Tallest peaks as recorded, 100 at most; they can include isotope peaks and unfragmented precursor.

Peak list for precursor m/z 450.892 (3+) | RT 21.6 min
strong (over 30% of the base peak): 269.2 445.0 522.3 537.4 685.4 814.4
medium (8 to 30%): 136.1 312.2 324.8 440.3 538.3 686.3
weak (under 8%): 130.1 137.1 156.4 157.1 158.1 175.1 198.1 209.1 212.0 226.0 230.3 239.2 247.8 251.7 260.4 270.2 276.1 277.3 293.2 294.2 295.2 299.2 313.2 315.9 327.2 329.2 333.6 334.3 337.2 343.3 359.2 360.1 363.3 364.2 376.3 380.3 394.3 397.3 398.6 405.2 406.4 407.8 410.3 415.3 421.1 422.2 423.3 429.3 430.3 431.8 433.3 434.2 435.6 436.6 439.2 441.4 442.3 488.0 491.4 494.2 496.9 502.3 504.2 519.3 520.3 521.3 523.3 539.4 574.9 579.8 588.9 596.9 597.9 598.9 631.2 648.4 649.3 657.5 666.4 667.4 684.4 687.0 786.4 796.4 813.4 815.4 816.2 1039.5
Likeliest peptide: [+229.1629]-EYYEPQHR - firm, 99%
Formula: C58[13C]4H88N15[15N]O18; Monoisotopic mass: 1349.6567 Da; Share of listed intensity explained: 85%; Cleavages seen: 7 of 7; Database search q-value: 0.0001; Taxon: Homo sapiens; Observed mass: 1349.654 Da; Residues the ladder does not order: none
Explained peaks:
- 175.1: y1
- 312.2: y2
- 440.3: y3
- 537.4: y4
- 269.2: y4^2
- 666.4: y5
- 359.2: b1
- 522.3: b2
- 685.4: b3
- 343.3: b3^2
- 814.4: b4
- 407.8: b4^2
- 588.9: b7^2
- 648.4: y5-H2O
- 324.8: y5-H2O^2
- 445.0: precursor-H2O^3
- 136.1: imm Y
- 360.1: b1 M+1
- 441.4: y3 M+1
- 523.3: b2 M+1
- 538.3: y4 M+1
- 649.3: y5-H2O M+1
- 667.4: y5 M+1
- 686.3: b3 M+1
- 815.4: b4 M+1

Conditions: The sample was sourced from Homo sapiens. Experimental condition: fraction: 5. The proteins underwent trypsin digestion. Data were collected with CID fragmentation on Orbitrap Fusion Lumos. The fragment scans are low resolution (about ±0.5 m/z).